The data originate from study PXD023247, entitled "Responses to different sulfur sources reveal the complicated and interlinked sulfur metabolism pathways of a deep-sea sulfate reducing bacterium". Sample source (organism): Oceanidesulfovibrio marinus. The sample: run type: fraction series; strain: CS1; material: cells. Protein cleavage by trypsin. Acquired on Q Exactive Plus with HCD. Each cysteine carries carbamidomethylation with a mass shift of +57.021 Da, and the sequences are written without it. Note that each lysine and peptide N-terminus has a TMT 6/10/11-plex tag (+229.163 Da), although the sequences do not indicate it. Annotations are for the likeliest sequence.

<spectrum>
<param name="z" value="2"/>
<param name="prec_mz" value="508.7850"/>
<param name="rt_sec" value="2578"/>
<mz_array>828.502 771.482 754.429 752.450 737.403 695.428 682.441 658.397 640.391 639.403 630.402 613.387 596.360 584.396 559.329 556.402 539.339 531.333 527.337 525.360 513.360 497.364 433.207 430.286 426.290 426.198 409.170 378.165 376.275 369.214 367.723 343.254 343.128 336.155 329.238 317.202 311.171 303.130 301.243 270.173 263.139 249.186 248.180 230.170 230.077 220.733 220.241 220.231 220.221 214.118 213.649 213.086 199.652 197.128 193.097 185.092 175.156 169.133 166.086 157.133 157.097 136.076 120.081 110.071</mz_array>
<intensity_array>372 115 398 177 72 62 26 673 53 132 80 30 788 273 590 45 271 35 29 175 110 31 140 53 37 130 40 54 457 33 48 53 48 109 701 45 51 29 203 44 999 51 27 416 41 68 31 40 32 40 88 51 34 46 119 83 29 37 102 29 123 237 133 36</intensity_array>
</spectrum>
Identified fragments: {"y1 +F": 166.086, "y2 +P": 263.139, "y3 +D": 378.165, "b1 +V": 329.238, "b2 +P": 426.290, "b3 +V": 525.360, "b4 +N": 639.403, "b5 +D": 754.429, "b5-NH3": 737.403, "a1": 301.243, "a3": 497.364, "PVN internal": 311.171, "PVND internal": 426.198, "immonium F": 120.081, "intact tag": 230.170}
Putative peptide: VPVNDPF [98%]
Elemental formula: C45[13C]4H74N9[15N]O13
Calculated mass: 1015.5541 Da
Precursor mass error: +1.3 ppm
Measured neutral mass: 1015.555 Da
Cleavage: one end was not made by the enzyme